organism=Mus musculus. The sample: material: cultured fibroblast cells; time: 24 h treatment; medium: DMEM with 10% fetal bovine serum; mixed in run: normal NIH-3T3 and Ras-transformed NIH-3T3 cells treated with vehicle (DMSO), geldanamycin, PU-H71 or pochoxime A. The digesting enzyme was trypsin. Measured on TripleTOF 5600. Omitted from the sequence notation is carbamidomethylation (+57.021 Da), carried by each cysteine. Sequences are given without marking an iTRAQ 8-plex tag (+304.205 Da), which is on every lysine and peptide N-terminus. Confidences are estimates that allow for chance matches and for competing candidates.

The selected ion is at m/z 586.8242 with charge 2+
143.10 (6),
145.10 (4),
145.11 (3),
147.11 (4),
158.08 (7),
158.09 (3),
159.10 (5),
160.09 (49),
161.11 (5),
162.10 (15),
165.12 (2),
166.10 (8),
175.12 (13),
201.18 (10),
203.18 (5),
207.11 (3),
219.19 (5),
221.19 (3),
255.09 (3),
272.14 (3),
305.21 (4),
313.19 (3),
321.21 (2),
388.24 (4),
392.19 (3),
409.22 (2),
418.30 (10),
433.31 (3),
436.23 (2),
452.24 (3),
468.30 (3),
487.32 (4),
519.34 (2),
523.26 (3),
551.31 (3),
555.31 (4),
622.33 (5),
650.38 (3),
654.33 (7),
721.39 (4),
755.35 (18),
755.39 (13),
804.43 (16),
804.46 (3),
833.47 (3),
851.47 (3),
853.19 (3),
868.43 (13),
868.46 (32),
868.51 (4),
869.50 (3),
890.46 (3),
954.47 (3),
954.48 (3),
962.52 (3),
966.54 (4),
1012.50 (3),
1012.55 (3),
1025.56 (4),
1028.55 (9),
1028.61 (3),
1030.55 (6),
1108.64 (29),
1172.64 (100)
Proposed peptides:
#1 ITASSSFR: probable, 90%
Chemical formula: C44[13C]7H85N14[15N]O16
Precursor error: -14.1 ppm
Explained intensity: 12%
Bonds covered: 5 of 7
Source protein: Endophilin-A2 (Sh3gl1, Q62419)
Position in protein: 283-290
Species: Mus musculus
Measured neutral mass: 1171.634 Da
Fragment annotation:
143.10 (6) (none),
145.10 (4) (none),
145.11 (3) (none),
147.11 (4) (none),
158.08 (7) (none),
158.09 (3) (y1-NH3),
159.10 (5) (none),
160.09 (49) (none),
161.11 (5) (none),
162.10 (15) (none),
165.12 (2) (none),
166.10 (8) (none),
175.12 (13) (y1),
201.18 (10) (none),
203.18 (5) (none),
207.11 (3) (none),
219.19 (5) (none),
221.19 (3) (none),
255.09 (3) (none),
272.14 (3) (none),
305.21 (4) (none),
313.19 (3) (none),
321.21 (2) (none),
388.24 (4) (none),
392.19 (3) (y3-NH3),
409.22 (2) (y3),
418.30 (10) (b1),
433.31 (3) (none),
436.23 (2) (none),
452.24 (3) (none),
468.30 (3) (none),
487.32 (4) (none),
519.34 (2) (b2),
523.26 (3) (none),
551.31 (3) (none),
555.31 (4) (none),
622.33 (5) (none),
650.38 (3) (none),
654.33 (7) (y6),
721.39 (4) (none),
755.35 (18) (y7),
755.39 (13) (none),
804.43 (16) (none),
804.46 (3) (none),
833.47 (3) (b6-H2O),
851.47 (3) (b6),
853.19 (3) (none),
868.43 (13) (none),
868.46 (32) (none),
868.51 (4) (none),
869.50 (3) (none),
890.46 (3) (none),
954.47 (3) (none),
954.48 (3) (none),
962.52 (3) (none),
966.54 (4) (none),
1012.50 (3) (none),
1012.55 (3) (none),
1025.56 (4) (none),
1028.55 (9) (none),
1028.61 (3) (none),
1030.55 (6) (none),
1108.64 (29) (none),
1172.64 (100) (none)